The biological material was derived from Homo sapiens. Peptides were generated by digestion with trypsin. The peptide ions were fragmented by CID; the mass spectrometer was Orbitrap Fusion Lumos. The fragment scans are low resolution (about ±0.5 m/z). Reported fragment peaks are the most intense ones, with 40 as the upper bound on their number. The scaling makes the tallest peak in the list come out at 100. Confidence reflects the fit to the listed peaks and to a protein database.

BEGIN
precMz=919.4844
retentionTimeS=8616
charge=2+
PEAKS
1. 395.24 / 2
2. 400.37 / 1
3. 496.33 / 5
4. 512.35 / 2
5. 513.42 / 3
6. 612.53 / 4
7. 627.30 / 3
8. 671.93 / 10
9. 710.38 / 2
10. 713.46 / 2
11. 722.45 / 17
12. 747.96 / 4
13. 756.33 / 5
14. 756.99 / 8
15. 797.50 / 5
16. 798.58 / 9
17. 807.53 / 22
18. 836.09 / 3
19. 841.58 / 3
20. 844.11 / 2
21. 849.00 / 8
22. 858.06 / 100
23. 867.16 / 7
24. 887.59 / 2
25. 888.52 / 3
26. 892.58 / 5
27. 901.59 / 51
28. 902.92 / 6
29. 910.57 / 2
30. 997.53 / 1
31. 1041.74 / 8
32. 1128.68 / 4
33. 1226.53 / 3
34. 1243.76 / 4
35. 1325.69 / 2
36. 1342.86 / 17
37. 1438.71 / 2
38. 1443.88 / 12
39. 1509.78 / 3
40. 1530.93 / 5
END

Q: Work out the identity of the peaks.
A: 395.24 is y4+; 400.37 is b2+; 496.33 is y5+; 513.42 is b3+; 612.53 is b4+; 710.38 is y7+; 797.50 is y8+; 841.58 is b6+; 892.58 is y9-H2O+; 997.53 is y10+; 1041.74 is b8+; 1128.68 is b9+; 1226.53 is y12+; 1243.76 is b10+; 1342.86 is b11+; 1443.88 is b12+; 1509.78 is y15+; 1530.93 is b13+

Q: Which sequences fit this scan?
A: [TMT6plex]-VALVNDSLSDVTSTTS [near certain]

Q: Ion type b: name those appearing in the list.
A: b2, b3, b4, b6, b8, b9, b10, b11, b12 and b13.

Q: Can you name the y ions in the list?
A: y4, y5, y7, y8, y10, y12 and y15.

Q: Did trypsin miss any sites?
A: Zero missed sites.

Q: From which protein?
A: Zinc finger CCCH-type antiviral protein 1 (ZC3HAV1, Q7Z2W4), residues 486 to 501.